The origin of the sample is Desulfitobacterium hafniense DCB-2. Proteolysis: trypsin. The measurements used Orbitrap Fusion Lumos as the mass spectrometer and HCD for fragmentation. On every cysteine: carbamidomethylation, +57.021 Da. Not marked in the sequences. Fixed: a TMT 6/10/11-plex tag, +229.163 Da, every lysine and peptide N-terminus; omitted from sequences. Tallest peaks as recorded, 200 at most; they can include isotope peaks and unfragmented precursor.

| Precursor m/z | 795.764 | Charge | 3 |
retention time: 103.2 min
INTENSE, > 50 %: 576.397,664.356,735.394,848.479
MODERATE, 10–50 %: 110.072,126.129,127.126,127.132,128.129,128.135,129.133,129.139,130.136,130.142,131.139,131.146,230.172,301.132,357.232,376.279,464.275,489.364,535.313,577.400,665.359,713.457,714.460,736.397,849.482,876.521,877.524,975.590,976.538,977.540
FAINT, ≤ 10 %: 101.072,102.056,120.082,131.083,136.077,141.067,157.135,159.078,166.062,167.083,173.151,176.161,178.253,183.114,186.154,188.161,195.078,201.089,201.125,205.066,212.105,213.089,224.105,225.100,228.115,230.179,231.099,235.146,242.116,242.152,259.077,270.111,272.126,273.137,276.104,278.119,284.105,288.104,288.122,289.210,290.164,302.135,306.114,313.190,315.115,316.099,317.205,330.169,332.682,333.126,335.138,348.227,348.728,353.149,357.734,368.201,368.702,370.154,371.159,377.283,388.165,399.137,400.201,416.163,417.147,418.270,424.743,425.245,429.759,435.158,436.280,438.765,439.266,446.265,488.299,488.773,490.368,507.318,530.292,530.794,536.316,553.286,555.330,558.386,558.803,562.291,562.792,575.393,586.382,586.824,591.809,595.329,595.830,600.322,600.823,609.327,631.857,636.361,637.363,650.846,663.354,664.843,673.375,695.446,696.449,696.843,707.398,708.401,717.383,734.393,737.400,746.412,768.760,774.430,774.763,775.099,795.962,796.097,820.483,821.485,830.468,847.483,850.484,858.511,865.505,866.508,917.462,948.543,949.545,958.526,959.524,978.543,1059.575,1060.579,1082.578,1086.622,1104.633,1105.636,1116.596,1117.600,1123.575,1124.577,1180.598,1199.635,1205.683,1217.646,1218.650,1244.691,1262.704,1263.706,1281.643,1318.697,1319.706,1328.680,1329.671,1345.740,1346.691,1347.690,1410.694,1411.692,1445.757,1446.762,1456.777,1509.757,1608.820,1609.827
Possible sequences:
#1 SFAEALQM(ox)GTEVYHSLK 99%
Chemical formula: C101[13C]8H171N23[15N]2O32S
Explained intensity: 88%
Bond coverage: 16 of 16
Source protein: Enolase 2 (eno2, Q24MW5)
Taxon: Desulfitobacterium hafniense
Neutral mass: 2384.270 Da
Residues whose order the peaks leave open: none
Ions assigned:
735.394,b5
576.397,y3
664.356,b4
848.479,b6
713.457,y4
976.538,b7
876.521,y5
376.279,y1
489.364,y2
736.397,b5 iso1
110.072,immonium H
230.172,tag ion
849.482,b6 iso1
535.313,b3
130.136,reporter
126.129,reporter
977.540,b7 iso1
357.232,y4 2+
128.135,reporter
577.400,y3 iso1
131.146,reporter
127.132,reporter
131.139,reporter
130.142,reporter
877.524,y5 iso1
665.359,b4 iso1
129.139,reporter
127.126,reporter
714.460,y4 iso1
129.133,reporter
464.275,b2
301.132,int YH
128.129,reporter
975.590,y6
348.227,y4-H2O 2+
707.398,a5
636.361,a4
317.205,b1
820.483,a6
1346.691,b11-CH4SO
1059.575,b8-CH4SO
1262.704,y9
225.100,int HS
1104.633,y7
436.280,a2
288.104,int M(ox)GT-H2O
948.543,a7
695.446,y4-H2O
136.077,immonium Y
273.137,int YH-CO
558.386,y3-H2O
774.763,prec-CH4SO 3+ iso1
205.066,int M(ox)G
1345.740,y10-CH4SO
1116.596,b9-CH4SO
357.734,y4 2+ iso1
101.072,immonium Q
490.368,y2 iso1
507.318,a3
242.152,int LQ
270.111,int GTE-H2O
774.430,prec-CH4SO 3+
141.067,int GT-H2O
1347.690,b11-CH4SO iso1
1445.757,b12-CH4SO
429.759,y5-H2O 2+
377.283,y1 iso1
231.099,int TE
438.765,y5 2+
1123.575,b8
1060.579,b8-CH4SO iso1
289.210,a1
388.165,int YHS
1263.706,y9 iso1
1217.646,b10-CH4SO
536.316,b3 iso1
1410.694,b11
717.383,b5-H2O
1105.636,y7 iso1
830.468,b6-H2O
1205.683,y8
1446.762,b12-CH4SO iso1
276.104,int QM(ox)
821.485,a6 iso1
213.089,int TE-H2O
858.511,y5-H2O
708.401,a5 iso1
1086.622,y7-H2O
400.201,int VYH
288.122,int GTE
159.078,int GT
439.266,y5 2+ iso1
949.545,a7 iso1
737.400,b5 iso2
348.728,y4-H2O 2+ iso1
102.056,immonium E
637.363,a4 iso1
1411.692,b11 iso1
1117.600,b9-CH4SO iso1
201.089,int AE
306.114,int M(ox)GT
1124.577,b8 iso1
1608.820,b13-CH4SO
1609.827,b13-CH4SO iso1
696.449,y4-H2O iso1
302.135,int YH iso1
313.190,int ALQ
1180.598,b9
272.126,int AEA
1509.757,b12
958.526,b7-H2O
120.082,immonium F
1218.650,b10-CH4SO iso1
775.099,prec-CH4SO 3+ iso2
978.543,b7 iso2
1281.643,b10
370.154,int YHS-H2O
183.114,int SL-H2O
1244.691,y9-H2O
435.158,int M(ox)GTE
850.484,b6 iso2
333.126,int QM(ox)G
631.857,y9 2+
131.083,int GT-CO
330.169,int TEV
488.299,y6 2+
201.125,int SL
446.265,b2-H2O
959.524,b7-H2O iso1